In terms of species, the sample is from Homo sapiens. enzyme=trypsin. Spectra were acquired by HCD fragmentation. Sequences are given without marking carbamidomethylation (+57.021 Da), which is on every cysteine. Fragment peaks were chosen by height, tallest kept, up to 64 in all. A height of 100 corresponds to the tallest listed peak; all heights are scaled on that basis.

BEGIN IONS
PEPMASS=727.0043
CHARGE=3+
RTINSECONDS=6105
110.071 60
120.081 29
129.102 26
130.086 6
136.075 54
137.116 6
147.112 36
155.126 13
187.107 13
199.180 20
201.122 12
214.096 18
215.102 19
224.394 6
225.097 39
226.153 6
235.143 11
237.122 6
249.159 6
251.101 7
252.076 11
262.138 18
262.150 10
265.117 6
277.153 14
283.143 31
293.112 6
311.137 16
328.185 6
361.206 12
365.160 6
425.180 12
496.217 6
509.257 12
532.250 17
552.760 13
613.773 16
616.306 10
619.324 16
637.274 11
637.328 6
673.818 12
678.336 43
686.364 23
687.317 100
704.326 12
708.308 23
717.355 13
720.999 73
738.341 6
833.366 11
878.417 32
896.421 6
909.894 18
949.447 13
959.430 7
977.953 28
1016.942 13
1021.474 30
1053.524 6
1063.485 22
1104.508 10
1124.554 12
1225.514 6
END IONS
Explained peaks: 147.112 = y1; 262.138 = y2; 361.206 = y3; 704.326 = y6; 833.366 = y7; 896.421 = y15(2+); 977.953 = y16(2+); 1021.474 = y17(2+); 225.097 = b2; 509.257 = b8(2+); 616.306 = b10(2+); 673.818 = b11(2+); 738.341 = b12(2+); 909.894 = b15(2+); 959.430 = b16(2+); 1016.942 = b17(2+); 129.102 = y1-H2O; 130.086 = y1-NH3; 637.274 = y11-NH3(2+); 720.999 = parent-H2O(3+); 187.107 = int VD-CO; 215.102 = int VD; 226.153 = int KP; 251.101 = int SY; 283.143 = int YF-CO; 311.137 = int YF; 110.071 = immonium H; 120.081 = immonium F; 136.075 = immonium Y
Putative peptide: HSYFEKPKVDDEPMDVDK, very high
Modifications: none
Share of listed intensity explained: 53%
Cleavages seen: 10 of 17
Protein match: Protein Red (IK, Q13123)
Taxon: Homo sapiens
Observed mass: 2177.991 Da
Stretches of unproven order: F4-K8, V9-D10, P13-D15